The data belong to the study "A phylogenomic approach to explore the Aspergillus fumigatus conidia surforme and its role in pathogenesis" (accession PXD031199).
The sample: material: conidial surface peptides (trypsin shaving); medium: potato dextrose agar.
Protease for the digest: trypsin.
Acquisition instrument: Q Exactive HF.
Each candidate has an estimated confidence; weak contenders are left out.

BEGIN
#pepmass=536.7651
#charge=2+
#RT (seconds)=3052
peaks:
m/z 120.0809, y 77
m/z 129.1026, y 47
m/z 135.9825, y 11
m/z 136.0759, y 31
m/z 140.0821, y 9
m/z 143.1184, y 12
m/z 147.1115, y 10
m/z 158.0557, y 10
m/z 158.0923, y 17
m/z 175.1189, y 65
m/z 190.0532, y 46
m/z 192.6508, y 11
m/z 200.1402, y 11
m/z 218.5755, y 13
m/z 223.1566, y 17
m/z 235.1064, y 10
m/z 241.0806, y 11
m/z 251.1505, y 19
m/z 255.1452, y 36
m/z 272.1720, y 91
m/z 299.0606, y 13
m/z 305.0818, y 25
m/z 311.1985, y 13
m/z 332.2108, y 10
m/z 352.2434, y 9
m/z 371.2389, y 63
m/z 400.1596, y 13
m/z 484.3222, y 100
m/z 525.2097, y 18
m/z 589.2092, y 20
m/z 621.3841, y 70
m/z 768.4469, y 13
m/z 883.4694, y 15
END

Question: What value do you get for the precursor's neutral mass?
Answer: Mass (neutral) 1071.516 Da, computed as (m/z − 1.00728) × 2.

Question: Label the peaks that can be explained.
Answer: {"Imm-F": 120.0809, "y1-NH3": 158.0923, "y1": 175.1189, "b1": 190.0532, "int HL-CO": 223.1566, "b2-CH4SO": 241.0806, "int HL": 251.1505, "y2-NH3": 255.1452, "y2": 272.1720, "b2": 305.0818, "y5++": 311.1985, "y3": 371.2389, "int DFH": 400.1596, "y4": 484.3222, "b4-CH4SO": 525.2097, "b4": 589.2092, "y5": 621.3841, "y6": 768.4469, "y7": 883.4694}

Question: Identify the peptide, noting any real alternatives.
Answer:
  (+42.01)-M(+15.99)DFHLVPR (0.99)

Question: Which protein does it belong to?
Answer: Uncharacterized protein (ABL_03093, A0A100IDQ0, Aspergillus niger), residues 1 to 8; the same sequence is also encoded elsewhere (other genes: 5).

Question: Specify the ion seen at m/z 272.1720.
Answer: You are looking at y2 at m/z 272.1720, which corresponds to the last 2 residues (PR), charge 1+.

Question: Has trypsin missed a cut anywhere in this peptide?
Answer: It has none.